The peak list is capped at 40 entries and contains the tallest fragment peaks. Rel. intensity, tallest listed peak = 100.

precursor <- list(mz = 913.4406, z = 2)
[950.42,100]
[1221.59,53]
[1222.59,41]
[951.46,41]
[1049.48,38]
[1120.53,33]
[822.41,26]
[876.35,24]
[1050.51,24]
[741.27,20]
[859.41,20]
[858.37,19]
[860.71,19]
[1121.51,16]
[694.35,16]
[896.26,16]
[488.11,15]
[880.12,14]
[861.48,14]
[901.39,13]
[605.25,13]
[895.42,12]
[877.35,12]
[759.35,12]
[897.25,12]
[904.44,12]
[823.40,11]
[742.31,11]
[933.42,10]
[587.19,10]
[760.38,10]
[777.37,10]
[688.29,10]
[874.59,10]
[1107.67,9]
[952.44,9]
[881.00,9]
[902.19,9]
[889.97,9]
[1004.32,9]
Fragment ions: y_7 (950.42), y_10 (1221.59), y_10 M+1 (1222.59), y_7 M+1 (951.46), y_8 (1049.48), y_9 (1120.53), y_6 (822.41), b_8 (876.35), y_8 M+1 (1050.51), b_8-NH3 (859.41), b_8-H2O (858.37), y_9 M+1 (1121.51), y_5 (694.35), b_4-H2O (488.11), b_5 (605.25), b_8 M+1 (877.35), b_7-H2O (759.35), precursor-H2O++ (904.44), y_6 M+1 (823.40), y_7-NH3 (933.42), b_5-H2O (587.19), b_7 (777.37), b_6-H2O (688.29), b_9 (1004.32)
Likeliest peptide: EFNDVTAVQQDQLYR
Match probability: 90%
Runners-up: none in contention
Chemical formula: C79H120N22O28
Theoretical neutral mass: 1824.8642 Da
Mass error: +1.3 ppm
Share of listed intensity explained: 75%
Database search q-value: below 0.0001

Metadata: Source organism: Magallana gigas. Recorded for this sample: material: gill mitochondria; extract: phosphoprotein-enriched mitochondrial proteins. Digestion enzyme: trypsin. Low-resolution MS/MS; allow 0.5 m/z on fragment masses.